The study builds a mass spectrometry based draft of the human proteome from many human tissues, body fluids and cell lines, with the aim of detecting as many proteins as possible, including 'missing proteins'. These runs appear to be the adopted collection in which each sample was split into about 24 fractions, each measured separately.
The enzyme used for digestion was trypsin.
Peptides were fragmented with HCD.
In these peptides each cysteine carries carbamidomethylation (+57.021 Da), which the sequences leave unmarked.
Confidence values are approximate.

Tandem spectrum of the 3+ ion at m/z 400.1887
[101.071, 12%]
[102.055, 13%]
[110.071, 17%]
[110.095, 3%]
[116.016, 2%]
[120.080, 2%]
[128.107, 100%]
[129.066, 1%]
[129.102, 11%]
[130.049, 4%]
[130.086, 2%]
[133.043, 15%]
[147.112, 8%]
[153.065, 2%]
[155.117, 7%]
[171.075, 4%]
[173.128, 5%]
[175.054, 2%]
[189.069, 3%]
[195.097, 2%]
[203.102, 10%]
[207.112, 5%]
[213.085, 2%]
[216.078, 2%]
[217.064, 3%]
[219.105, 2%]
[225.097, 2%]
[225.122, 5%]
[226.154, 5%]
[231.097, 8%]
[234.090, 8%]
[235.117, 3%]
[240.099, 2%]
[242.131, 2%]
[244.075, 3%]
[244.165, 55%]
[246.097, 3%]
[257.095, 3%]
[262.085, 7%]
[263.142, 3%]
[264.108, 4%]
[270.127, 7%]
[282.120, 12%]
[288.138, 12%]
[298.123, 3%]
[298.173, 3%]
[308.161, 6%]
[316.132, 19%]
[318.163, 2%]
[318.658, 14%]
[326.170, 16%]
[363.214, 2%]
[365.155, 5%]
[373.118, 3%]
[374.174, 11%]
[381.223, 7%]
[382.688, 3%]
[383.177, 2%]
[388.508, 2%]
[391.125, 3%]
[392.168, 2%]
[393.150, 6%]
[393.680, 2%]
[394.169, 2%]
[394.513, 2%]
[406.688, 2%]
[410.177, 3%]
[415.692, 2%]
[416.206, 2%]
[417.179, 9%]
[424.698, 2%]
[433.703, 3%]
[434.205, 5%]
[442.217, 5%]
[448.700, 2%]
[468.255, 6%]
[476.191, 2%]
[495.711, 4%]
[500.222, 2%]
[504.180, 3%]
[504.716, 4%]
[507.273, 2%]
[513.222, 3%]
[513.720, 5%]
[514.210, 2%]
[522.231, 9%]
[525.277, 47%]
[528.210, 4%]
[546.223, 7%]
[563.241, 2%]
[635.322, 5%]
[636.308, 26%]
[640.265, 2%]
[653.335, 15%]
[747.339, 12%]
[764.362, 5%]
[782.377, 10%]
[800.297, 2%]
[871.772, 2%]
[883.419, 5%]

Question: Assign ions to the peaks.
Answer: {"147.112": "y1", "244.165": "y2", "381.223": "y3", "468.255": "y4", "525.277": "y5", "263.142": "y5(2+)", "653.335": "y6", "782.377": "y7", "883.419": "y8", "442.217": "y8(2+)", "522.231": "y9(2+)", "316.132": "b2", "417.179": "b3", "546.223": "b4", "129.102": "y1-H2O", "130.086": "y1-NH3", "226.154": "y2-H2O", "363.214": "y3-H2O", "635.322": "y6-H2O", "636.308": "y6-NH3", "318.163": "y6-H2O(2+)", "318.658": "y6-NH3(2+)", "764.362": "y7-H2O", "382.688": "y7-H2O(2+)", "383.177": "y7-NH3(2+)", "433.703": "y8-NH3(2+)", "513.222": "y9-H2O(2+)", "513.720": "y9-NH3(2+)", "298.123": "b2-H2O", "528.210": "b4-H2O", "128.107": "a1", "288.138": "a2", "394.513": "p-NH3(3+)", "203.102": "int(TE-CO)", "213.085": "int(TE-H2O)", "225.097": "int(SH)", "231.097": "int(TE)", "234.090": "int(CT-CO)", "235.117": "int(HP)", "244.075": "int(CT-H2O)", "262.085": "int(CT)", "264.108": "int(GSH-H2O)", "282.120": "int(GSH)", "373.118": "int(CTE-H2O)", "391.125": "int(CTE)", "410.177": "int(QGSH)", "101.071": "Imm-Q", "102.055": "Imm-E", "110.071": "Imm-H", "133.043": "Imm-C(cam)"}

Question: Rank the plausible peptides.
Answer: (ac)-LCTEQGSHPK (99%)

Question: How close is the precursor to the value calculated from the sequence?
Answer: The theoretical value, m/z 400.1889, yields a relative error of -0.5 ppm.

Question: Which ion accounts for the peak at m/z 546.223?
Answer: That peak, m/z 546.223, is b4: the first 4 residues (LCTE), charge 1+.

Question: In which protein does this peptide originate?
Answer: Myosin-11 (MYH11, P35749), residues 553 to 562.

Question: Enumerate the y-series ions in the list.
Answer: y1, y2, y3, y4, y5, y6, y7, y8 and y9.